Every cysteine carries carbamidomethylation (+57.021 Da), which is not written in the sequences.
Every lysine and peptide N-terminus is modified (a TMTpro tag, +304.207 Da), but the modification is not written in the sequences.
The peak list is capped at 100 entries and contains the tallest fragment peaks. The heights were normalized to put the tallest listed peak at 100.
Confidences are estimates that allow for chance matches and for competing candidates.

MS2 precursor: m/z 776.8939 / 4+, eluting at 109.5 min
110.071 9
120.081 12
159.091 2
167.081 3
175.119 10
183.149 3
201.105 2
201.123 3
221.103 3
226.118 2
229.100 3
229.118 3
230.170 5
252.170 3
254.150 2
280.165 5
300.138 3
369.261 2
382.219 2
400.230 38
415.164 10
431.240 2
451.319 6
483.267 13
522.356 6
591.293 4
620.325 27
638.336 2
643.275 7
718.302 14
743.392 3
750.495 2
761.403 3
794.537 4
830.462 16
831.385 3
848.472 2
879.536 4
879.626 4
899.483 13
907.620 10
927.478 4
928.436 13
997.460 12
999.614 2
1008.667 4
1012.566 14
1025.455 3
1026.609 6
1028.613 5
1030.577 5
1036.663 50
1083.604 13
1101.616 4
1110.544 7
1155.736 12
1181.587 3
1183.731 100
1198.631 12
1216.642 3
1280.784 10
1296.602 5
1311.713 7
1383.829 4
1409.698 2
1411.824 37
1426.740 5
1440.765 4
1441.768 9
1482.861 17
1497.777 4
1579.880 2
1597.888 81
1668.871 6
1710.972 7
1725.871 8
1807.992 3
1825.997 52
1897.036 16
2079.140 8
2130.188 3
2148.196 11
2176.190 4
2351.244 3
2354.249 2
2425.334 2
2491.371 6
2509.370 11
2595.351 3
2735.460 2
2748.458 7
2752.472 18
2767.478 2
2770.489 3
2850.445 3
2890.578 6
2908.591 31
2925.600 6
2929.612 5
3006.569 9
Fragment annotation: 175.119 = y1 +R | 400.230 = y3 +PQ | 718.302 = y5 +HT(+79.97) | 831.385 = y6 +I | 928.436 = y7 +P | 369.261 = b1++ +K | 794.537 = b2 +G | 907.620 = b3 +I | 1036.663 = b4 +E | 1183.731 = b5 +F | 1280.784 = b6 +P | 1411.824 = b7 +M | 1482.861 = b8 +A | 1597.888 = b9 +D | 1710.972 = b10 +L | 1825.997 = b11 +D | 1897.036 = b12 +A | 382.219 = y3-H2O | 483.267 = y4-H3PO4 | 620.325 = y5-H3PO4 | 830.462 = y7-H3PO4 | 997.460 = y8-H3PO4 | 1110.544 = y9-H3PO4 | 1181.587 = y10-H3PO4 | 591.293 = y10-H3PO4++ | 1296.602 = y11-H3PO4 | 1409.698 = y12-H3PO4 | 1579.880 = b9-H2O | 1807.992 = b11-H2O | 2079.140 = b14-H3PO4 | 2176.190 = b15-H3PO4 | 879.626 = a3 | 1008.667 = a4 | 1155.736 = a5 | 1383.829 = a7 | 201.105 = int(PM-CO) | 201.123 = int(DL-CO) | 226.118 = int(PQ) | 229.100 = int(PM) | 229.118 = int(DL) | 300.138 = int(PMA) | 415.164 = int(PMAD) | 643.275 = int(PMADLD) | 110.071 = immonium H | 120.081 = immonium F
Suggested sequence: KGIEFPMADLDALS(+79.97)PIHT(+79.97)PQR
Certainty: 99%
Modifications: phosphorylation on S14 and phosphorylation on T18; Elemental formula: C120[13C]14H218N30[15N]4O43P2S; Monoisotopic mass: 3103.5464 Da; Intensity explained: 67%; Protein match: Target of myb1 like 2 membrane trafficking protein (Tom1l2, A0A8I5ZP70)

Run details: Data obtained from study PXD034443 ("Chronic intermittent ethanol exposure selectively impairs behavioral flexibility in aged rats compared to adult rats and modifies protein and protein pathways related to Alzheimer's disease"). Sample species: Rattus norvegicus. Sample details: material: hippocampus; time: young adult (8 weeks old at start); extract: phosphopeptide enrichment; tmt mix: ethanol gavage and water gavage rats; fraction: 10. Protein cleavage by trypsin. Instrument for these spectra: Q Exactive HF.